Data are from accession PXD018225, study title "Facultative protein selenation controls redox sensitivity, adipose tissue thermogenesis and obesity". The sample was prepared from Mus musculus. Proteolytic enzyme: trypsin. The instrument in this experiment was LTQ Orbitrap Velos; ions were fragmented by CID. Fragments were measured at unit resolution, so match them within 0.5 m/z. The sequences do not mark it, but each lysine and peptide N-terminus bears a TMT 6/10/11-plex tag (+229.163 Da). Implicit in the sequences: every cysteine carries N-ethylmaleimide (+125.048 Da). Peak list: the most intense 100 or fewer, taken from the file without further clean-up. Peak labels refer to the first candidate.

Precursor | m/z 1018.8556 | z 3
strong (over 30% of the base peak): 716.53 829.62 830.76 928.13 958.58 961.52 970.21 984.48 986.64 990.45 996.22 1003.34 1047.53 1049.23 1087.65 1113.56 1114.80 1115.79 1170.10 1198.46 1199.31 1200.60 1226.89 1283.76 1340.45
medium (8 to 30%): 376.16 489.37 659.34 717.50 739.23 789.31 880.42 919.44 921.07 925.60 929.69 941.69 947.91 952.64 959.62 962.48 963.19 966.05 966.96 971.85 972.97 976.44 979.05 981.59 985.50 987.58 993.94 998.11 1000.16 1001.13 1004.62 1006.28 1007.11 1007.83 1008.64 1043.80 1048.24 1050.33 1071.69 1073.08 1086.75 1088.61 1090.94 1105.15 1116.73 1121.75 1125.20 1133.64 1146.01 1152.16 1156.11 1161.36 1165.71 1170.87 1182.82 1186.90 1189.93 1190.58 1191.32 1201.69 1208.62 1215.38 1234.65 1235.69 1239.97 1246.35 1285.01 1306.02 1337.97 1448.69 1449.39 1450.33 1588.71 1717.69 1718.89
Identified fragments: 376.16 is y1+; 489.37 is y2+; 659.34 is y4+; 716.53 is y5+; 717.50 is y5+ 13C; 829.62 is y6+; 928.13 is b14++; 958.58 is y7+; 959.62 is y7+ 13C; 961.52 is b7+; 962.48 is b7+ 13C; 984.48 is b15++; 1047.53 is y16++; 1049.23 is b16++; 1087.65 is y8+; 1088.61 is y8+ 13C; 1113.56 is b17++; 1133.64 is y18++; 1170.10 is b18++; 1198.46 is b19++; 1199.31 is y19++; 1200.60 is y9+; 1201.69 is y9+ 13C; 1226.89 is b20++; 1283.76 is b21++; 1340.45 is b22++; 1588.71 is b12+; 1717.69 is b13+
First choice: SIEVMGDGCLNDEHLEELGGILK, 0.99
Mods: only the fixed ones; Elemental formula: C126[13C]8H218N30[15N]2O44S2; Error: -0.2 ppm; Matched intensity: 42%; Cleavages seen: 14 of 22; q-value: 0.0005; Protein: Ran-binding protein 6 (Ranbp6, Q8BIV3); Organism: Mus musculus